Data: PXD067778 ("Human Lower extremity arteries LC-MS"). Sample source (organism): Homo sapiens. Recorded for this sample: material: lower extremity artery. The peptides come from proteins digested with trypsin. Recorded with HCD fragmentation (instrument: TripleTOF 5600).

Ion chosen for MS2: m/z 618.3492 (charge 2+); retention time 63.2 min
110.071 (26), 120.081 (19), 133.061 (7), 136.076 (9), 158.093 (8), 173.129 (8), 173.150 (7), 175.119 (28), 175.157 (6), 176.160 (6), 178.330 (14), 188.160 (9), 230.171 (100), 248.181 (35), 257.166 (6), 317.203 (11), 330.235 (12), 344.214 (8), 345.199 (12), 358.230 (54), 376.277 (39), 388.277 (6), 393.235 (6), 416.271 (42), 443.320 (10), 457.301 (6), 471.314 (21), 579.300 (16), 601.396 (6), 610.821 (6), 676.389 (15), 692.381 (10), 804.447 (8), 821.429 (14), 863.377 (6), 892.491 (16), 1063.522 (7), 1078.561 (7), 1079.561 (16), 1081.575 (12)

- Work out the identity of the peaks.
  175.12 y1 +R, 892.49 y7, 344.21 b1 +(+229.16)-N, 457.30 b2 +I, 158.09 y1-NH3, 120.08 imm. F, 230.17 cleaved tag

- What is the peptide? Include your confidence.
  {"(+229.16)-NILSEFQR": "90%"}

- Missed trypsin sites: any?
  Zero missed sites.